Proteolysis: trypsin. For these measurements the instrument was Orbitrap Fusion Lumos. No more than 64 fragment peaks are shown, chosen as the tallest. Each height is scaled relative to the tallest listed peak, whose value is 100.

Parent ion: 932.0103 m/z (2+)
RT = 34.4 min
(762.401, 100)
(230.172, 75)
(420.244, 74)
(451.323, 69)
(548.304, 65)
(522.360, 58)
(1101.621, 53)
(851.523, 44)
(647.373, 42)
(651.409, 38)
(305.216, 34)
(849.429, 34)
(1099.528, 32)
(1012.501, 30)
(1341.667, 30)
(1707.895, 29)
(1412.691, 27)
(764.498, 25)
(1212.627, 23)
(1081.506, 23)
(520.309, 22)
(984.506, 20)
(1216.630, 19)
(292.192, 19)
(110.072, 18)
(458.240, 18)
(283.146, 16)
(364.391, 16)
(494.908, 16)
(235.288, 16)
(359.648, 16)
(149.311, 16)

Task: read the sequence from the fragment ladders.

A precursor at m/z 932.0103 with charge 2+ means a neutral mass of 1862.006 Da.

y series (read from the C-terminus; start 19.018, water plus a proton):
y1 451.323: +432.305 = K(+304.21)
y2 522.360: +71.037 = A
y3 651.409: +129.049 = E
y4 764.498: +113.089 = L/I
y5 851.523: +87.025 = S
y7 1101.621: +250.098 = maybe S + Y; order not shown
y8 1216.630: +115.009 = D
Subtract the last y ion from the whole peptide (MH+): 646.38 = maybe R + W, after taking off the terminal +304.21; order not shown

b series read N-terminus first; origin at a proton (1.007):
b1 420.244: +419.237 = D with the terminal +304.21
b2 548.304: +128.060 = Q
b3 647.373: +99.069 = V
b4 762.401: +115.028 = D
b5 849.429: +87.028 = S
b6 1012.501: +163.072 = Y
b7 1099.528: +87.027 = S
b8 1212.627: +113.099 = L/I
b9 1341.667: +129.040 = E
b10 1412.691: +71.024 = A
MH+ minus water minus the last b ion: 432.31 = K(+304.21)

The assignment is [TMTpro]-DQVDSYSLEAK[TMTpro], and calculation gives its mass as 1861.992 Da. Caveat: nothing in these steps tells L from I.

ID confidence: 0.99
Ions assigned: 305.216 is whole tag | 420.244 is b_1 | 451.323 is y_1 | 520.309 is a_2 | 522.360 is y_2 | 548.304 is b_2 | 647.373 is b_3 | 651.409 is y_3 | 762.401 is b_4 | 764.498 is y_4 | 849.429 is b_5 | 851.523 is y_5 | 984.506 is a_6 | 1012.501 is b_6 | 1081.506 is b_7-18 | 1099.528 is b_7 | 1101.621 is y_7 | 1212.627 is b_8 | 1216.630 is y_8 | 1341.667 is b_9 | 1412.691 is b_10